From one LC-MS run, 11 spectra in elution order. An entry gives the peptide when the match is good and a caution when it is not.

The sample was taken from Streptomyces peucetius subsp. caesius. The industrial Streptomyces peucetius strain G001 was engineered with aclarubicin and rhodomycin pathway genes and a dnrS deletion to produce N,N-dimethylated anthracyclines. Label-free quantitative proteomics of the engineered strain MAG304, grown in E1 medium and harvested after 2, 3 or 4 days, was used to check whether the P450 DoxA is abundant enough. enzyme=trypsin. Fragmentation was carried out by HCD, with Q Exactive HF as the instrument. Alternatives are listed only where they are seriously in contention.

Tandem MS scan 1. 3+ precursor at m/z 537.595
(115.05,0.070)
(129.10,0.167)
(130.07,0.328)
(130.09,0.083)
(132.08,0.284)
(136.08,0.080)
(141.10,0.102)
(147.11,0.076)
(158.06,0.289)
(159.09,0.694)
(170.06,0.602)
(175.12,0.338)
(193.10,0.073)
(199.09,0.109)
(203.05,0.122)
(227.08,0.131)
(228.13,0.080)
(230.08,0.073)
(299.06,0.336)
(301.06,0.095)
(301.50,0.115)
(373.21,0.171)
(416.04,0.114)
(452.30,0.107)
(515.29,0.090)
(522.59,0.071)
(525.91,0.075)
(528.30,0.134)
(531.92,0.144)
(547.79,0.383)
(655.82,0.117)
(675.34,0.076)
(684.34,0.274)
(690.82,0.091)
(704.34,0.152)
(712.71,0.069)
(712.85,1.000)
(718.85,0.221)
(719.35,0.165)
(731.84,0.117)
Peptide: WGGTDAYK(+57.02)ESQRR, probability 0.65
Annotation:
Imm-Y 136.08
Imm-W 159.09
y1 175.12
y4-H2O 528.30
precursor-NH3^3+ 531.92
y8^2+ 547.79
y10^2+ 655.82
y11^2+ 684.34
y12-NH3^2+ 704.34
y12^2+ 712.85

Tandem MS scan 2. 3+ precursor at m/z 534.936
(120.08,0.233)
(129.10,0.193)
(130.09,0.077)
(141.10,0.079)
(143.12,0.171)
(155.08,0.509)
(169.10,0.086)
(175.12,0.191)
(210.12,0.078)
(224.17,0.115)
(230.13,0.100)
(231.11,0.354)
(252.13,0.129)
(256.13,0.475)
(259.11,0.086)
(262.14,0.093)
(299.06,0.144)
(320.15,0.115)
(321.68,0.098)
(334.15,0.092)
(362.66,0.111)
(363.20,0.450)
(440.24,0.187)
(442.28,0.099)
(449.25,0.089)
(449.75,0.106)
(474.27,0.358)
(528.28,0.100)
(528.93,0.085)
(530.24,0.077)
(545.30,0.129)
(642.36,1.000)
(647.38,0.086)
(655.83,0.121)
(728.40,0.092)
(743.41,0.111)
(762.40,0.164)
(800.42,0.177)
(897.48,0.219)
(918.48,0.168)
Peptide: QFQSGHGVDLSK(+57.02)DK, probability 0.35
Annotation:
Imm-F 120.08
y1-H2O 129.10
y1-NH3 130.09
b2-NH3 259.11
y2 262.14
b6-H2O^2+ 334.15
b7-H2O^2+ 362.66
y9^2+ 528.28
precursor-H2O^3+ 528.93
b5-H2O 530.24
y5 647.38
y12-NH3^2+ 655.83
y6 762.40
y8 918.48

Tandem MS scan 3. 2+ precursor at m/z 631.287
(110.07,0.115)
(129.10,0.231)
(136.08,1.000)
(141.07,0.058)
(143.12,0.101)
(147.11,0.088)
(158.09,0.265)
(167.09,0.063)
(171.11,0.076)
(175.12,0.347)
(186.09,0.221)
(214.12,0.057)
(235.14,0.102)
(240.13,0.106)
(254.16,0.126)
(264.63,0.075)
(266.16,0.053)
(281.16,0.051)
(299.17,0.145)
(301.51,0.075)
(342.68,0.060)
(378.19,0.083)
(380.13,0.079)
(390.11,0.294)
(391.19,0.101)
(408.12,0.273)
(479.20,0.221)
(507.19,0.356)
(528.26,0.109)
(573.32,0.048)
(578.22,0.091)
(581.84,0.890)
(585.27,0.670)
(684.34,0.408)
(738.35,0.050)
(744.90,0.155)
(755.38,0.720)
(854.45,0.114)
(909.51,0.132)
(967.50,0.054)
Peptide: C(+39.99)TYVAVGHSER, probability 0.70
Annotation:
Imm-H 110.07
Imm-Y 136.08
int(VA-CO) 143.12
y1-NH3 158.09
int(VA) 171.11
y1 175.12
y6^2+ 342.68
y7^2+ 378.19
a3 380.13
b3-H2O 390.11
y3 391.19
b3 408.12
a4 479.20
b4 507.19
y4 528.26
b5 578.22
y5 585.27
y6 684.34
y7-NH3 738.35
y7 755.38
y8 854.45

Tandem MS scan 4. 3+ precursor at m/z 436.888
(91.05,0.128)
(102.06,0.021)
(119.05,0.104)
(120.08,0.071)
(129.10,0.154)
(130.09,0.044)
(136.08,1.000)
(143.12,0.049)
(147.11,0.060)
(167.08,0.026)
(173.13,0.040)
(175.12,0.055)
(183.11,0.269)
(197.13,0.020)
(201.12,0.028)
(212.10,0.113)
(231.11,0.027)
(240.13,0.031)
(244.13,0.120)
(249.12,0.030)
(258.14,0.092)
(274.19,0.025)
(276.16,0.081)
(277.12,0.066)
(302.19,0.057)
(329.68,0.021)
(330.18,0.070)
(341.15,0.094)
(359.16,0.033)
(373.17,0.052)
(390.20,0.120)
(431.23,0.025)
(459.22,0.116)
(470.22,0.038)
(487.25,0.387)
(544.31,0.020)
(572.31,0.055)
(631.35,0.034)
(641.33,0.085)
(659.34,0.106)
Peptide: VMVELSYPNEK, probability 0.75
Annotation:
Imm-E 102.06
y1-H2O 129.10
y1-NH3 130.09
Imm-Y 136.08
y1 147.11
int(LS-CO) 173.13
int(LS-H2O) 183.11
int(LS) 201.12
int(PN) 212.10
b2 231.11
y4^2+ 244.13
y2-H2O 258.14
y2 276.16
a3 302.19
b3 330.18
int(PNE) 341.15
y3-NH3 373.17
y3 390.20
a4 431.23
b4 459.22
y4-NH3 470.22
y4 487.25
a5 544.31
b5 572.31
a6 631.35
b6-H2O 641.33
b6 659.34

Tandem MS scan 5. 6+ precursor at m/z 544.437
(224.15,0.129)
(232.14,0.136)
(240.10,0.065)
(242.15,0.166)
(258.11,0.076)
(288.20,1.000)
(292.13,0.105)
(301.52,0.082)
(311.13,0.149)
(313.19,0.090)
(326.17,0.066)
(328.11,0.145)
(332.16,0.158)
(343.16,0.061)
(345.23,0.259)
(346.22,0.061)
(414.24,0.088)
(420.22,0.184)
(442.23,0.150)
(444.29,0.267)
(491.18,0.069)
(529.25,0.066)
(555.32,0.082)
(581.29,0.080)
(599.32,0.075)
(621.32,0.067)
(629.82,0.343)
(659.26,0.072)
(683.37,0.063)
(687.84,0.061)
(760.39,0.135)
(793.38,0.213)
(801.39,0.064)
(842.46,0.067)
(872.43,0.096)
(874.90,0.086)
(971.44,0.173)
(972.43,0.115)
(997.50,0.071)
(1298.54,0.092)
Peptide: AAVAELQEQGYALPAYPDDPKTDEERDIR selected as M+1, probability 0.90
Annotation:
int(QE-H2O) 240.10
b3 242.15
int(QE) 258.11
y2 288.20
int(GYA) 292.13
b4 313.19
int(PDD) 328.11
int(PAY) 332.16
a5 414.24
y10^3+ 420.22
b5 442.23
int(YPDD) 491.18
y13^3+ 529.25
b6 555.32
y9^2+ 581.29
y10^2+ 629.82
int(PAYPDD) 659.26
b7 683.37
y13^2+ 793.38
y14^2+ 874.90
b10 997.50

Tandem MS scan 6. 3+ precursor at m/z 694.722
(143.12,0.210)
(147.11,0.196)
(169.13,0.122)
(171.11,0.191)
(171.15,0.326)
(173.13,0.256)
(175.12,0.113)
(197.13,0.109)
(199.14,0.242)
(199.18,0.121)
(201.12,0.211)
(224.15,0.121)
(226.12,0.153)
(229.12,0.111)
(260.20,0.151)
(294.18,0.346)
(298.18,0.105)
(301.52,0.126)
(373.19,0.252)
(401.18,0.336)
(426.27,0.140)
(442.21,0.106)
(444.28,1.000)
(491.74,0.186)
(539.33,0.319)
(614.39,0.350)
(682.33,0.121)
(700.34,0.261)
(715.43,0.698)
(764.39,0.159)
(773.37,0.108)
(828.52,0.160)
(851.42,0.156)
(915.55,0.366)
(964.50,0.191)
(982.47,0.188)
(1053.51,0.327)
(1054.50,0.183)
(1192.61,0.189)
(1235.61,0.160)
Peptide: AVAYHGTPQGALSITGLPSLK selected as M+1, probability 0.99
Annotation:
a2 143.12
y1 147.11
b2 171.11
int(LS-CO) 173.13
int(LS) 201.12
int(PQ) 226.12
y2 260.20
int(LPS) 298.18
y4-H2O 426.27
y4 444.28
b10^2+ 491.74
y6 614.39
b7-H2O 682.33
b7 700.34
y7 715.43
y8 828.52
y9 915.55
b10 982.47
b11 1053.51
b13-H2O 1235.61

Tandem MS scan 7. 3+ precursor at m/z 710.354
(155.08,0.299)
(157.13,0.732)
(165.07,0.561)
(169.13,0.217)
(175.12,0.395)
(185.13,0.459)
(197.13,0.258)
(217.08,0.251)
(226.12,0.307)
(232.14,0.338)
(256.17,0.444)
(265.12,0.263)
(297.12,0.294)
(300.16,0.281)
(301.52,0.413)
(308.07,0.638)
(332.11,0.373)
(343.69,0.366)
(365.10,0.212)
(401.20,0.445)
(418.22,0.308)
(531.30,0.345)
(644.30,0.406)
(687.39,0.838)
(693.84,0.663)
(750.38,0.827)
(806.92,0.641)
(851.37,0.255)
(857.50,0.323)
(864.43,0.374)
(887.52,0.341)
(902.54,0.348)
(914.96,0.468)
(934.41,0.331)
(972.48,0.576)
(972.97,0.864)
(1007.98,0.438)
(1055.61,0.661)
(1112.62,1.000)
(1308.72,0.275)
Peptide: LADTDLLVEIEDDRSGGPGR selected as M+1, probability 0.90
Annotation:
int(GP) 155.08
a2 157.13
y1 175.12
b2 185.13
int(DT) 217.08
y2 232.14
b3 300.16
int(DTD) 332.11
y7^2+ 343.69
b4 401.20
y12^2+ 644.30
y13^2+ 693.84
y14^2+ 750.38
y15^2+ 806.92
y16^2+ 864.43
y17^2+ 914.96
y18^2+ 972.48
y19^2+ 1007.98

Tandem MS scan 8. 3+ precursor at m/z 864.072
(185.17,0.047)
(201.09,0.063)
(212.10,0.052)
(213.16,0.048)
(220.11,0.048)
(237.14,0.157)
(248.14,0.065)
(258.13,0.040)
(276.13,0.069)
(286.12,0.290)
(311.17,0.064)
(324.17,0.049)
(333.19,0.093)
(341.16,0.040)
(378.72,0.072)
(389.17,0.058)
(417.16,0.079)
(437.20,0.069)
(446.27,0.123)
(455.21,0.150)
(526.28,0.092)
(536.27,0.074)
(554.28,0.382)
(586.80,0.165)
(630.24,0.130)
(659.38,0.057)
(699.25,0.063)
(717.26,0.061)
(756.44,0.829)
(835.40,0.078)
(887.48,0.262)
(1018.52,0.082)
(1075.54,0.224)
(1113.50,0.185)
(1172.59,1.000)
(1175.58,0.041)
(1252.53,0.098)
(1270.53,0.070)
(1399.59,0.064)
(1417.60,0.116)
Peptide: VHSMVPSSNEDSFPGMMPNVISAR selected as M+1, probability 0.99
Annotation:
int(VI-CO) 185.17
int(PN) 212.10
int(VI) 213.16
b2 237.14
int(PGM) 286.12
int(PNV) 311.17
b3 324.17
y3 333.19
y7^2+ 378.72
int(PGMM) 417.16
b4-H2O 437.20
y4 446.27
b4 455.21
a5 526.28
b5-H2O 536.27
b5 554.28
y11^2+ 586.80
int(PSSNED) 630.24
y6 659.38
y7 756.44
y8 887.48
y9 1018.52
y10 1075.54
y11 1172.59
b12-H2O 1252.53
b12 1270.53
b13-H2O 1399.59
b13 1417.60

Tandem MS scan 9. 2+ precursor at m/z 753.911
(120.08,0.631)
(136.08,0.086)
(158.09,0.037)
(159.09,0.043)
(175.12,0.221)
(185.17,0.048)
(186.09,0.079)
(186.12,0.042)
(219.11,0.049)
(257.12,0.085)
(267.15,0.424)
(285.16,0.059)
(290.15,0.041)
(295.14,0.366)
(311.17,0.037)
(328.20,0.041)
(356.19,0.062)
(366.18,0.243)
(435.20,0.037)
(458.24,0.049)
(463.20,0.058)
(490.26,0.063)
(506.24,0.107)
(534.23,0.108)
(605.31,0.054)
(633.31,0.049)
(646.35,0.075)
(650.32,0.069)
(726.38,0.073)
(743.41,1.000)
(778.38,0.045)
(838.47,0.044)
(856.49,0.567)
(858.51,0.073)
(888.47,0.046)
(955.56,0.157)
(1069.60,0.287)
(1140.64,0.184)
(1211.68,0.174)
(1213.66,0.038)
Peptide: FFAANVLPGVSVER selected as M+1, probability 0.99
Annotation:
Imm-F 120.08
y1-NH3 158.09
y1 175.12
int(AN) 186.09
int(FA) 219.11
int(AAN) 257.12
a2 267.15
int(ANV) 285.16
int(FAA) 290.15
b2 295.14
int(AANV) 356.19
b3 366.18
y4 490.26
b5-NH3 534.23
b6-NH3 633.31
y6 646.35
b6 650.32
y7-NH3 726.38
y7 743.41
y8 856.49
y9 955.56
y10 1069.60
y11 1140.64
y12 1211.68

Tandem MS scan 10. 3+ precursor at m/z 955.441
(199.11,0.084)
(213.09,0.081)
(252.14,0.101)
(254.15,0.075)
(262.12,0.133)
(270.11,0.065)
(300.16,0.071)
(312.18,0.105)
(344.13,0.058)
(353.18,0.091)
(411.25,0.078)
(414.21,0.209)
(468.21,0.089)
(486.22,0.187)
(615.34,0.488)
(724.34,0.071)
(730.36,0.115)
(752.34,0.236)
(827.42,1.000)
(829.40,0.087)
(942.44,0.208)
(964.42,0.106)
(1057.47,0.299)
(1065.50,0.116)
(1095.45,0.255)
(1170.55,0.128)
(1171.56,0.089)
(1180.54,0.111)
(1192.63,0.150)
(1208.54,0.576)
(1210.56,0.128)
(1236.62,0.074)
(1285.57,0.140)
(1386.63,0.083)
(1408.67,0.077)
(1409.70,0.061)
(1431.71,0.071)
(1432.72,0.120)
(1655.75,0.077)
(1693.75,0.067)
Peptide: DALWEHPDMLPTATDLDDPDGFVHR selected as M+1, probability 0.99
Annotation:
int(PT) 199.11
int(PD) 213.09
int(PDG) 270.11
b3 300.16
y2 312.18
y3 411.25
y7^2+ 414.21
int(PTATD) 486.22
y5 615.34
a6 724.34
y6 730.36
b6 752.34
y7 827.42
y8 942.44
b8 964.42
y9 1057.47
b9 1095.45
y10 1170.55
y21-H2O^2+ 1180.54
b10 1208.54
y11 1285.57
y12 1386.63
y15 1655.75
b15 1693.75

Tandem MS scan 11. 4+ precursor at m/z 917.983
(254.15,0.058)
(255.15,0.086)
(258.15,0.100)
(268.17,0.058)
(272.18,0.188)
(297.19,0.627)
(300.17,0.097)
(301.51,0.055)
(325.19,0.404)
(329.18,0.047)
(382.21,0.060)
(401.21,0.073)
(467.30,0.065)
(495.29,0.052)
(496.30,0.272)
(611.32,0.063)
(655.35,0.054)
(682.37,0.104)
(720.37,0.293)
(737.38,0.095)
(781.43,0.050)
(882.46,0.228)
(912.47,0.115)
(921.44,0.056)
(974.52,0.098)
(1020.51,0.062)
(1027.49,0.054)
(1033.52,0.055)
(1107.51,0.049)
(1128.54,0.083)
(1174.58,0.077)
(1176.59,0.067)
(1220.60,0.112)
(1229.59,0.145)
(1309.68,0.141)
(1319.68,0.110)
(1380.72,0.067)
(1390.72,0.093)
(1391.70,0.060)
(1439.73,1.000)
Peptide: WLTAGESHGPALVATLEGLPAGVPITTDMVADHLAR selected as M+2, probability 0.90
Annotation:
int(GVP) 254.15
int(GLP) 268.17
a2 272.18
b2 300.17
int(PAGV) 325.19
y7-H2O^2+ 382.21
y4 496.30
y5 611.32
y6 682.37
y13^2+ 720.37
b15-H2O^2+ 737.38
y7 781.43
y17^2+ 882.46
y8 912.47
y9 1027.49
b11 1107.51
y10 1128.54
b12 1220.60
y11 1229.59
b13 1319.68
b14 1390.72
y13 1439.73